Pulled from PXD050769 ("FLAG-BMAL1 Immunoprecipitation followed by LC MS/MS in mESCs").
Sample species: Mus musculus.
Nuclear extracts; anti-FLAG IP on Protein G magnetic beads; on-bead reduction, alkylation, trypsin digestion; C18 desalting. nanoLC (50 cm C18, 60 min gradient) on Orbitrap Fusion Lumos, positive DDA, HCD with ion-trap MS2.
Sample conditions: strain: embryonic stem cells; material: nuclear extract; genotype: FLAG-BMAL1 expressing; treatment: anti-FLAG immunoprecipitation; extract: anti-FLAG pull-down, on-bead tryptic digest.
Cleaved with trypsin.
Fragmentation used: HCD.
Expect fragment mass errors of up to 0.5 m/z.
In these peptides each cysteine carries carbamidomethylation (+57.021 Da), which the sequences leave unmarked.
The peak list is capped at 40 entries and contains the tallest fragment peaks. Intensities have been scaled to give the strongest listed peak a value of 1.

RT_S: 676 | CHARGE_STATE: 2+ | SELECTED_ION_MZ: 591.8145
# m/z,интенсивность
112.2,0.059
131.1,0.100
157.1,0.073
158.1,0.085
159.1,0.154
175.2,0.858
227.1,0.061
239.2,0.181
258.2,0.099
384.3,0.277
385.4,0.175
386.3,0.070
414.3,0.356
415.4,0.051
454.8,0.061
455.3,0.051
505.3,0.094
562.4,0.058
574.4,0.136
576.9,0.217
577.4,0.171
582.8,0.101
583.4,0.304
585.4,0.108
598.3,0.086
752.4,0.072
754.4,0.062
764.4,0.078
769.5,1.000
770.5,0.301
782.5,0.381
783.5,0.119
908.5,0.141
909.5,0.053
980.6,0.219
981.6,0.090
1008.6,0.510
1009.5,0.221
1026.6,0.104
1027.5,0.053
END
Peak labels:
y1+ +R	175.2
y5+	585.4
y7+ +PS	769.5
b2+ +SA	159.1
b3+ +V	258.2
b4+ +R	414.3
b6+ +PS	598.3
b8+ +PS	782.5
b10+ +PE	1008.6
y1-H2O+	157.1
y1-NH3+	158.1
y3-NH3+	384.3
y7-NH3+	752.4
y8-NH3+	908.5
b8-H2O+	764.4
a2+	131.1
a8+	754.4
a10+	980.6
parent-H2O++	582.8
b4+ iso1	415.4
y7+ iso1	770.5
b8+ iso1	783.5
y8-NH3+ iso1	909.5
b10+ iso1	1009.5
Putative peptide: SAVRPSPSPER
Match probability: 0.99
Also possible: n/a
Mods: none
Elemental formula: C49H83N17O17
Matched intensity: 74%
Cleavages seen: 6 of 10
Taxon: Mus musculus
Stretches of unproven order: S1-A2, P5-S6, P7-S8, P9-E10